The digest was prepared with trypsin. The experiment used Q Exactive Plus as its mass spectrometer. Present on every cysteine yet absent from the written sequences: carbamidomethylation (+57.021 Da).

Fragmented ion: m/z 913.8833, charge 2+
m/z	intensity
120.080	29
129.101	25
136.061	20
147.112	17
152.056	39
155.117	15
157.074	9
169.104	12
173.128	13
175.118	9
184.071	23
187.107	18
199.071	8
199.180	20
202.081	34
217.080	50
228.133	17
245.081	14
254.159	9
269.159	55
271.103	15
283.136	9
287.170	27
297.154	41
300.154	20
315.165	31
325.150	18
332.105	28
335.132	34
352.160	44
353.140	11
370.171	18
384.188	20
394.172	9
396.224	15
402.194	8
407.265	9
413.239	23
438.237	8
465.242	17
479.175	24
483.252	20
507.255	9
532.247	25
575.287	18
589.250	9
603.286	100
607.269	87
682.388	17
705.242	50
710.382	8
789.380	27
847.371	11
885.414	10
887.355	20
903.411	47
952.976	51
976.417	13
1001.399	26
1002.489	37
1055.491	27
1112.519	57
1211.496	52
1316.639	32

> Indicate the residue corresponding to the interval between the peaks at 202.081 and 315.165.
Peak-to-peak difference 113.084; matches leucine or isoleucine (L/I), residue mass 113.084.

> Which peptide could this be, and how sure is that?
GGSISVQVNS[+79.9663]IKFDS[+79.9663]E, probability 0.99

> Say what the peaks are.
imm(F)	120.08
b3-H2O	184.07
b3	202.08
y2-H3PO4	217.08
a4	287.17
b4-H2O	297.15
b4	315.17
y3-H3PO4	332.11
b5-H2O	384.19
b5	402.19
y4-H3PO4	479.18
b6-H2O	483.25
y5-H3PO4	607.27
y5	705.24
b8-H2O	710.38
y7-H3PO4	887.36
y8-H3PO4	1001.40

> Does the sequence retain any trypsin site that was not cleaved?
1; cleavage was missed after K12.